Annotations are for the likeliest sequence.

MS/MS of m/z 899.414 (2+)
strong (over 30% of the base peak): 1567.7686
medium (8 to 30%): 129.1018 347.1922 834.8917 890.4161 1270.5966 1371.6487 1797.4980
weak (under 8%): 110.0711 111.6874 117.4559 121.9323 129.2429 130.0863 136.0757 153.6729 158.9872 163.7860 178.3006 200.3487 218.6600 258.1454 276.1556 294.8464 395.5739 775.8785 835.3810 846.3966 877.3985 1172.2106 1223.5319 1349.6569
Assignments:
* 276.1556 = y2 +EK
* 347.1922 = y3 +A
* 1270.5966 = y11
* 1371.6487 = y12 +T
* 1567.7686 = y14 +PV
* 129.1018 = y1-H2O
* 130.0863 = y1-NH3
* 258.1454 = y2-H2O
* 775.8785 = y14-NH3++
* 890.4161 = parent-H2O++
Top candidate: DDPVTNLNNAFEVAEK + a sodium ion in place of a proton (+21.982 Da) (site open)
Assignment confidence: tentative
Precursor neutral mass: 1796.813 Da

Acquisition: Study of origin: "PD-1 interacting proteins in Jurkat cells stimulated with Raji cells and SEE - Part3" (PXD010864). Origin (species): Homo sapiens. Experimental condition: strain: Jurkat T cells with Raji B cells; material: cell lysate; extract: Strep-Tactin affinity purification of PD-1 complexes. Digestion of the proteins employed trypsin. For these measurements the instrument was Orbitrap Fusion Lumos. Processing: isotope clusters collapsed and converted to charge 1; other peaks left as measured.